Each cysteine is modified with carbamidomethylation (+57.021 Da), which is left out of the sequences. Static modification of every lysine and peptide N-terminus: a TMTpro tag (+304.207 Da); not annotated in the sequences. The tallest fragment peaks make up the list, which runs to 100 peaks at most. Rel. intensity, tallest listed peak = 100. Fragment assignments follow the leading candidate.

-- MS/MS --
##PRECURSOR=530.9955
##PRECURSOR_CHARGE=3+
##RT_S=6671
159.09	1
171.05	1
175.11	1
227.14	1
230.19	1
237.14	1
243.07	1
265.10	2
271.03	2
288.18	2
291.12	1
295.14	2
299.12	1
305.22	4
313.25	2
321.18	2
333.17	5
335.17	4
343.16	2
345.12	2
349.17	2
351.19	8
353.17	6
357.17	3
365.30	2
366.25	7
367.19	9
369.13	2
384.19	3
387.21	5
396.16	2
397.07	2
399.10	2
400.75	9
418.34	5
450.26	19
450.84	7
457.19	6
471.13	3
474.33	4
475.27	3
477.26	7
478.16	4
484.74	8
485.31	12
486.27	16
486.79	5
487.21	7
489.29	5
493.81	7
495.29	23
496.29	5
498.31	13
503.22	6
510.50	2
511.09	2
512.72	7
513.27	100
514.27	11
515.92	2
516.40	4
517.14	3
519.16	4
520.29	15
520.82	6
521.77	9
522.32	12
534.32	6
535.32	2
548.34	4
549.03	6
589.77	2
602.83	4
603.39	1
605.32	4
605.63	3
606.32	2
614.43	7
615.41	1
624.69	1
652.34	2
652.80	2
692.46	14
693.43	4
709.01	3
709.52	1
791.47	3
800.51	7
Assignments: 534.32 y4 | 605.32 y5 | 692.46 y6 | 791.47 y7 | 418.34 b1 | 614.43 b3 | 800.51 b4 | 400.75 b4++ | 450.26 b5++ | 484.74 b6-H2O++ | 520.29 b7-H2O++ | 535.32 y4 isotope | 615.41 b3 isotope | 693.43 y6 isotope
Proposed sequence: LPVWVSAFVLR (confidence 0.90)
Modifications: only the fixed ones | Precursor error: +1.8 ppm | Intensity explained: 20% | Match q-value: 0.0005 | Measured neutral mass: 1589.965 Da | Order taken from the database: P2-V3, F8-R11

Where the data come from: The sample was sourced from Streptomyces formicae. Recorded for this sample: material: whole-cell biomass; medium: SFM agar; time: 5 days growth. The protein sample was treated with trypsin for digestion. The instrument was Orbitrap Eclipse, and the fragmentation method was CID. Low-resolution MS/MS; allow 0.5 m/z on fragment masses.